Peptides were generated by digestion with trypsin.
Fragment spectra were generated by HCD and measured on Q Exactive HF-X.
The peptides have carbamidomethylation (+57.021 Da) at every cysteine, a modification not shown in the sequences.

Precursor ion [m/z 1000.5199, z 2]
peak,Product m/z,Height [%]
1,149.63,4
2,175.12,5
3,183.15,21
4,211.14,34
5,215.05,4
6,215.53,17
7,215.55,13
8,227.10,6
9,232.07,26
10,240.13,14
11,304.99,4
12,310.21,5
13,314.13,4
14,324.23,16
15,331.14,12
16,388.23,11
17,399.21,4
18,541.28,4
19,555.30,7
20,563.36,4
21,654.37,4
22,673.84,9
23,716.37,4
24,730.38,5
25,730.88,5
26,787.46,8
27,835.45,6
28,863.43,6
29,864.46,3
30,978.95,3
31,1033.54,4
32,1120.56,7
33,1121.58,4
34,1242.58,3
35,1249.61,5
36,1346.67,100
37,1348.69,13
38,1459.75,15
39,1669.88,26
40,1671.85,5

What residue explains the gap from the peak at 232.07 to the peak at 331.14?
Observed difference: 99.07. Matching residue: valine (V). Residue mass: 99.07.

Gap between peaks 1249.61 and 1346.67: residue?
Gap: 97.06 | Match: proline (P) | Residue mass: 97.05

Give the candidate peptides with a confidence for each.
ACVPILPESGLFNVDNVR [high]

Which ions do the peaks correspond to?
- 175.12: y1
- 388.23: y3
- 716.37: y6
- 863.43: y7
- 1033.54: y9
- 1120.56: y10
- 1249.61: y11
- 1346.67: y12
- 673.84: y12++
- 1459.75: y13
- 730.38: y13++
- 1669.88: y15
- 835.45: y15++
- 232.07: b2
- 331.14: b3
- 541.28: b5
- 654.37: b6
- 183.15: int. PI-CO
- 211.14: int. PI
- 227.10: int. PE
- 310.21: int. VPI
- 314.13: int. PES
- 324.23: int. PIL
- 730.88: y13++ iso1

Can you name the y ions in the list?
y1, y3, y6, y7, y9, y10, y11, y12, y13 and y15.

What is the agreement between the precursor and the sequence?
The calculated m/z equals 1000.5171; accordingly, the error equals +2.8 ppm.

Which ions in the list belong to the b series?
b2, b3, b5 and b6.